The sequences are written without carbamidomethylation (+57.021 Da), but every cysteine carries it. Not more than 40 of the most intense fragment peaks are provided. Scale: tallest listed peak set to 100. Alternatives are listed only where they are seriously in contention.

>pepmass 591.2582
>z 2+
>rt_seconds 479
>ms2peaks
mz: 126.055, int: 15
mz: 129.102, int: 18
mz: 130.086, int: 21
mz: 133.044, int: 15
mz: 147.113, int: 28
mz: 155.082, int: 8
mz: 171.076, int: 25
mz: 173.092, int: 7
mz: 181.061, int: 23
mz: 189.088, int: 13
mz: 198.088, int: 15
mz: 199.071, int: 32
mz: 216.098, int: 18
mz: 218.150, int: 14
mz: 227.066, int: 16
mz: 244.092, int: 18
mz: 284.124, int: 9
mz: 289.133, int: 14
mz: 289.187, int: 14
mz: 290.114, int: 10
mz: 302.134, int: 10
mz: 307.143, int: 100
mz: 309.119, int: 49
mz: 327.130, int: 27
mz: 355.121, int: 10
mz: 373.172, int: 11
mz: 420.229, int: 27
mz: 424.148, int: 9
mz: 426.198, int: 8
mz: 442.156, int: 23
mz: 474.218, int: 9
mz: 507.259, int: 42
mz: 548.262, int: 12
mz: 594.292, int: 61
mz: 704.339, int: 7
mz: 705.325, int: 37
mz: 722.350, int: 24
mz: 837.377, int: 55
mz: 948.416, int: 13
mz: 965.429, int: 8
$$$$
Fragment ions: {"307.143": "y2", "594.292": "y5", "837.377": "y7", "507.259": "y4", "705.325": "y6-NH3", "199.071": "b2-H2O", "147.113": "y1", "327.130": "b3-H2O", "420.229": "y3", "722.350": "y6", "442.156": "b4-H2O", "130.086": "y1-NH3", "244.092": "internal-QD", "216.098": "internal-SQ", "129.102": "y1-H2O", "198.088": "internal-SQ-H2O", "133.044": "immonium C(cam)", "289.133": "y5-NH3^2", "189.088": "a2", "948.416": "y8-NH3", "290.114": "y2-NH3", "474.218": "y8-H2O^2", "965.429": "y8", "704.339": "y6-H2O"}
Proposed sequence: ESQDQSSLCK
Certainty: secure, 99%
Modified residues: only the fixed ones
Bond coverage: 8 of 9
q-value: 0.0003
Organism: Homo sapiens
Precursor neutral mass: 1180.502 Da
Order not fixed by the main ion series: E1-S2

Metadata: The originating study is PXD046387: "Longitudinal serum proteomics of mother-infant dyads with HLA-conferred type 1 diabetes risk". Sample source (organism): Homo sapiens. Sample details: material: serum; clinical group: HLA-conferred type 1 diabetes risk. Proteolysis was carried out with trypsin. Spectra from Q Exactive HF, fragmentation method HCD.